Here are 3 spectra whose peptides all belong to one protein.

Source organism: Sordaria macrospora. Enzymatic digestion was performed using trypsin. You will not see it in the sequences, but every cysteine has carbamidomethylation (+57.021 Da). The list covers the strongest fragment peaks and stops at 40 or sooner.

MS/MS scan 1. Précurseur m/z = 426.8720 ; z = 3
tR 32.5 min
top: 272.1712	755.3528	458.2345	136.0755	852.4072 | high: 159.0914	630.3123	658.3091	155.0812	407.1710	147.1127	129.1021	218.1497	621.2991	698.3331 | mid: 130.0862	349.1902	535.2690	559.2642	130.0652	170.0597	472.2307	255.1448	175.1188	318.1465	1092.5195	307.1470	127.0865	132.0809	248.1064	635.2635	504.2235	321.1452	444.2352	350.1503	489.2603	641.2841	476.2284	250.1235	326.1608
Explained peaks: 175.1188 -> y1, 272.1712 -> y2, 458.2345 -> y4, 621.2991 -> y5, 1092.5195 -> y8, 472.2307 -> b3, 658.3091 -> b4, 504.2235 -> b7 2+, 255.1448 -> y2-NH3, 326.1608 -> b2-NH3, 641.2841 -> b4-NH3, 321.1452 -> b4-NH3 2+, 444.2352 -> a3, 630.3123 -> a4, 350.1503 -> WY internal, 407.1710 -> WYG internal, 136.0755 -> imm(Y), 159.0914 -> imm(W)
Shortlist: {"WREWYGEPR": "confident, 99%"}

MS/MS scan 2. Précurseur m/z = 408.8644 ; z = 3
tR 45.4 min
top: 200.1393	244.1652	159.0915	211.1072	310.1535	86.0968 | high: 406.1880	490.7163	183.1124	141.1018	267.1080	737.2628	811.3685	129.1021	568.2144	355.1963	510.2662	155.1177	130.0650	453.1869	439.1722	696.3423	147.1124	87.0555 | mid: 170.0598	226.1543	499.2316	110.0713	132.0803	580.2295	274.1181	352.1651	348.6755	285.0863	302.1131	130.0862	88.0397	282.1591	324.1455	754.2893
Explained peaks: 147.1124 -> y1, 244.1652 -> y2, 510.2662 -> y4, 696.3423 -> y5, 348.6755 -> y5 2+, 811.3685 -> y6, 406.1880 -> y6 2+, 499.2316 -> y7 2+, 129.1021 -> y1-H2O, 130.0862 -> y1-NH3, 226.1543 -> y2-H2O, 355.1963 -> y3-H2O, 490.7163 -> y7-NH3 2+, 211.1072 -> b2-NH3, 87.0555 -> a1, 200.1393 -> a2, 267.1080 -> HE internal, 274.1181 -> WD-CO internal, 302.1131 -> WD internal, 324.1455 -> WH internal, 439.1722 -> DWH internal, 453.1869 -> WHE internal, 568.2144 -> DWHE internal, 86.0968 -> imm(L/I), 88.0397 -> imm(D), 110.0713 -> imm(H), 159.0915 -> imm(W)
Shortlist: {"NLWDWHEPK": "confident, 99%"}

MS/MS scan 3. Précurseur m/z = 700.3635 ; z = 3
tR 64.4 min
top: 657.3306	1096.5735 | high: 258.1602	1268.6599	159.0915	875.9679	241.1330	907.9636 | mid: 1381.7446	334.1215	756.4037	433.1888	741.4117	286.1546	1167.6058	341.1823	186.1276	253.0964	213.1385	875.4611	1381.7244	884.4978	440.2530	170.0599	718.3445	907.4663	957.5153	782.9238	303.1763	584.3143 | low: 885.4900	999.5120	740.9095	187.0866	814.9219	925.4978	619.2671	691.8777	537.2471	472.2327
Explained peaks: 303.1763 -> y3, 657.3306 -> y6, 756.4037 -> y7, 884.4978 -> y8, 999.5120 -> y9, 1096.5735 -> y10, 1167.6058 -> y11, 584.3143 -> y11 2+, 1268.6599 -> y12, 1381.7446 -> y13, 740.9095 -> y14 2+, 907.4663 -> y16 2+, 286.1546 -> b2, 472.2327 -> b3, 619.2671 -> b4, 718.3445 -> b5, 875.4611 -> y16-CH4SO 2+, 258.1602 -> a2, 334.1215 -> WM(+15.99) internal, 341.1823 -> PDK internal, 433.1888 -> VWM(+15.99) internal, 440.2530 -> PDKV internal, 159.0915 -> imm(W)
Shortlist: {"WVWM(+15.99)VITAPDKVPQEGAR": "confident, 99%"}

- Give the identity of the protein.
  Multicopper oxidase (SMACR_03042, A0A8S8ZTW7).

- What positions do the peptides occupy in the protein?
  WVWMVITAPDKVPQEGAR (579-596), WREWYGEPR (724-732), NLWDWHEPK (733-741).

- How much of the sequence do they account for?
  In residues: 36 of 749, or 5%.